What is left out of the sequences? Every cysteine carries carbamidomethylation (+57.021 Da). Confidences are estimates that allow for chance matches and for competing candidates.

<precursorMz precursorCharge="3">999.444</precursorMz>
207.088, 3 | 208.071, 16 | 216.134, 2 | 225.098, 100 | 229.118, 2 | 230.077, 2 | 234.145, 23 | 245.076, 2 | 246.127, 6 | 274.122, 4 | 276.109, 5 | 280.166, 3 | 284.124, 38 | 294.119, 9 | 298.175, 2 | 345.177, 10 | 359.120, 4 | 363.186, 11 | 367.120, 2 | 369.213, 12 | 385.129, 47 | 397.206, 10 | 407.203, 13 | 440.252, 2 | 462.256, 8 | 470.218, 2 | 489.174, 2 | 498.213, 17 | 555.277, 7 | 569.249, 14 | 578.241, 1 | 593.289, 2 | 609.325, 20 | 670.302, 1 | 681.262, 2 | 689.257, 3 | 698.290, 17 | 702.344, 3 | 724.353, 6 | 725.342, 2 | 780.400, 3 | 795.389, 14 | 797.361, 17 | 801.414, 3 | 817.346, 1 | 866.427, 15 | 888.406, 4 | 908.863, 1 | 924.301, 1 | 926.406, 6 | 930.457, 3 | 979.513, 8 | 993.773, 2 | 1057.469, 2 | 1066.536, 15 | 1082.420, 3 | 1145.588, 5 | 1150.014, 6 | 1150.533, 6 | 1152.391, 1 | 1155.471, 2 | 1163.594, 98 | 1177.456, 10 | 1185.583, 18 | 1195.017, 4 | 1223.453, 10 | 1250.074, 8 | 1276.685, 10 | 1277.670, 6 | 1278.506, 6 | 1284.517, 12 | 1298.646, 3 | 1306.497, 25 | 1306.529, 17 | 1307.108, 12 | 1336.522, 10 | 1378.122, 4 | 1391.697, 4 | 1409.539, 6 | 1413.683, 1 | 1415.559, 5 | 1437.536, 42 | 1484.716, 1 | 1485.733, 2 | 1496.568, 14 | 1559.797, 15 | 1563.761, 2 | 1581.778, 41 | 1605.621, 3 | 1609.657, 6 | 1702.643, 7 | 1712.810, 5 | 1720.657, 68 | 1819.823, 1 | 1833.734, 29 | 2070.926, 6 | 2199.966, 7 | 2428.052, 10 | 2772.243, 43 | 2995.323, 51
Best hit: SHCIAEVENDEMPADLPSLAADFVESK plus a sodium ion in place of a proton (+21.982 Da), site not determined (0.90)
Source protein: Albumin (ALB, P02768)
Protein's organism: Homo sapiens
Neutral mass: 2995.310 Da
Fragment annotation: 207.088 [b2-H2O] | 216.134 [y2-H2O] | 225.098 [b2] | 229.118 [int EV] | 230.077 [int ND] | 234.145 [y2] | 245.076 [int DE] | 246.127 [int CI-CO] | 274.122 [int CI] | 280.166 [int LPS-H2O] | 298.175 [int LPS] | 345.177 [y3-H2O] | 359.120 [int END] | 363.186 [y3] | 367.120 [b3-H2O] | 369.213 [int PSLA] | 385.129 [b3] | 440.252 [int PSLAA] | 462.256 [y4] | 470.218 [a4] | 498.213 [b4] | 555.277 [int PSLAAD] | 569.249 [b5] | 578.241 [b10²⁺] | 609.325 [y5] | 670.302 [a6] | 698.290 [b6] | 724.353 [y6] | 795.389 [y7] | 797.361 [b7] | 866.427 [y8] | 908.863 [b16-NH3²⁺] | 926.406 [b8] | 979.513 [y9] | 993.773 [parent-NH3³⁺] | 1066.536 [y10] | 1145.588 [y11-H2O] | 1150.014 [y21²⁺] | 1155.471 [b10] | 1163.594 [y11] | 1250.074 [y23²⁺] | 1276.685 [y12] | 1284.517 [b11] | 1378.122 [y25-NH3²⁺] | 1413.683 [y13] | 1415.559 [b12] | 1484.716 [y14] | 1485.733 [y14+i] | 1563.761 [y15-H2O] | 1581.778 [y15] | 1702.643 [b15-H2O] | 1712.810 [y16] | 1720.657 [b15] | 1833.734 [b16] | 2070.926 [y19] | 2199.966 [y20] | 2428.052 [y22] | 2772.243 [y25]

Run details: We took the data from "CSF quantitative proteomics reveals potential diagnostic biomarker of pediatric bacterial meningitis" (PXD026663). Sample source (organism): Homo sapiens. Recorded for this sample: material: cerebrospinal fluid. Proteins were subjected to digestion with trypsin. For these measurements the instrument was Q Exactive. Fragment peaks have been charge-reduced to 1+ wherever their charge could be determined.